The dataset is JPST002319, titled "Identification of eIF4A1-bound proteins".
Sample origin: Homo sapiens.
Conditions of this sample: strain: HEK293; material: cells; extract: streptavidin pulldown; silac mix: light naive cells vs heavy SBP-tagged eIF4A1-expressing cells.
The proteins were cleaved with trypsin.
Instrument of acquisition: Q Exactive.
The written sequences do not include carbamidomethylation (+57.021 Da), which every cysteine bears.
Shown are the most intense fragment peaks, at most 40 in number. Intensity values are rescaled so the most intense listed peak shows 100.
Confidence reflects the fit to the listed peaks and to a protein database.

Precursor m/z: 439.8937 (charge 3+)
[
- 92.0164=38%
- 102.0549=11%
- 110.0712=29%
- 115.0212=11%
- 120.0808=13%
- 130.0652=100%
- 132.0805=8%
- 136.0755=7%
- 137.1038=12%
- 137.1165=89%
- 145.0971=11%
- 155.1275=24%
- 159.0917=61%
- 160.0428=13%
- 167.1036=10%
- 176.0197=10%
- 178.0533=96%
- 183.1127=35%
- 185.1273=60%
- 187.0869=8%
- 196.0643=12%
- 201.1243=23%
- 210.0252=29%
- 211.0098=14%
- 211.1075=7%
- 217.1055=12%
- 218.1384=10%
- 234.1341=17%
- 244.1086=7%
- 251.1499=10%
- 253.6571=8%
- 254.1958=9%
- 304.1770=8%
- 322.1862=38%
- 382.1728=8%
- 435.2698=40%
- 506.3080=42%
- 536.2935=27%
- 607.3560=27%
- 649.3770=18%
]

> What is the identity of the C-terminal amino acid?
Arginine (R)

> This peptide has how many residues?
11 residues in total.

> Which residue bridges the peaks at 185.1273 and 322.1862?
Gap 137.0589: histidine (H), residue mass 137.0589.

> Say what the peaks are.
102.05 Imm-E | 110.07 Imm-H | 159.09 Imm-W | 185.13 y1 | 218.14 y3^2 | 234.13 b2-H2O | 253.66 y4^2 | 304.18 y2-H2O | 322.19 y2 | 435.27 y3 | 506.31 y4 | 607.36 y5

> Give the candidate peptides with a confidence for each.
DK[+8.0142]ESGWTALHR[+10.0083]
Probability correct: 0.98
Alternatives: n/a

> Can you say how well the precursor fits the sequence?
Taking 439.8937 as the calculated m/z, the error equals 0.0 ppm.

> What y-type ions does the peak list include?
y1, y2, y3, y4 and y5.

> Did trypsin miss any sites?
No, none.

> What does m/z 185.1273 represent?
The m/z 185.1273 peak is y1, meaning the last residue (R), charge 1+.